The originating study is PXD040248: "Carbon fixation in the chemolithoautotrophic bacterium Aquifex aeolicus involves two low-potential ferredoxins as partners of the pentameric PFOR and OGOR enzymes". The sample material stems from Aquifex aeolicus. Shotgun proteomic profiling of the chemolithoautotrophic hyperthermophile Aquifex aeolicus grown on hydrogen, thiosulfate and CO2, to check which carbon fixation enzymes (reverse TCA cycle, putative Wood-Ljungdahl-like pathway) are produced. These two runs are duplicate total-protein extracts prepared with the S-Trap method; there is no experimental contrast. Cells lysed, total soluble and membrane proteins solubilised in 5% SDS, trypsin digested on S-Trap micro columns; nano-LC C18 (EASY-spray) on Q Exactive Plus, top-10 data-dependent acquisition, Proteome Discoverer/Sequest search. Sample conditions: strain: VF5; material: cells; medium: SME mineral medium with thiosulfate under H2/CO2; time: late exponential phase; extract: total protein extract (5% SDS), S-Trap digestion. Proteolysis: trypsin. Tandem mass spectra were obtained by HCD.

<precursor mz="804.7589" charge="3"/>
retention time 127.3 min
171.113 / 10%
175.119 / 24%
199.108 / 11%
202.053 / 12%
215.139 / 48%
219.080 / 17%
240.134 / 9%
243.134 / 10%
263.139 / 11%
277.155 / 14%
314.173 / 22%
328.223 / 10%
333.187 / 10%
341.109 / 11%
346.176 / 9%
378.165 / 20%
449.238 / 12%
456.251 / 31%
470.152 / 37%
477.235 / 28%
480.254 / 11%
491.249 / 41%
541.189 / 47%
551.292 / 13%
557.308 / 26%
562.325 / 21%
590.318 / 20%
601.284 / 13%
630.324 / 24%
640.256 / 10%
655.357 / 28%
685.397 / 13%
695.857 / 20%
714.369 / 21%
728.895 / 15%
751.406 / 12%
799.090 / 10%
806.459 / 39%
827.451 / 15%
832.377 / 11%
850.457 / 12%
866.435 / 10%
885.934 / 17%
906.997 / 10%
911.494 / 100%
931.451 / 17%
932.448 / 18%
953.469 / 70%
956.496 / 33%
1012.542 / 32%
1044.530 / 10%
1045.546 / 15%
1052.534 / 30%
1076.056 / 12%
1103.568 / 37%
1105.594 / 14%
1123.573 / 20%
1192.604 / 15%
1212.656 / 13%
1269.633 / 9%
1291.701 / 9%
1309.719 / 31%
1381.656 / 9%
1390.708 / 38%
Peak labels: 175.12 [y1]; 240.13 [b2-18]; 456.25 [y8^2+]; 557.31 [y5]; 601.28 [b5]; 655.36 [y12^2+]; 685.40 [y6]; 714.37 [b6]; 728.90 [y13^2+]; 799.09 [p-17^3+]; 827.45 [b7]; 911.49 [y8]; 956.50 [b8]; 1012.54 [y9]; 1103.57 [b9]; 1212.66 [y11]; 1269.63 [b11-18]; 1291.70 [y12-18]; 1309.72 [y12]
Top hit: KEDEVLLEFPSLTPEKPLGDR
Certainty: almost certain
Mods: none
Calculated mass: 2411.2584 Da
Mass error: -1.5 ppm
Share of listed intensity explained: 35%
Bond coverage: 11 of 20
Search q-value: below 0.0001
Source protein: Uncharacterized protein aq_820 (aq_820, O67001)
Protein positions: 65-85
Observed mass: 2411.255 Da
Order not fixed by the main ion series: K1-V5, S11-L12, P14-E15, P17-D20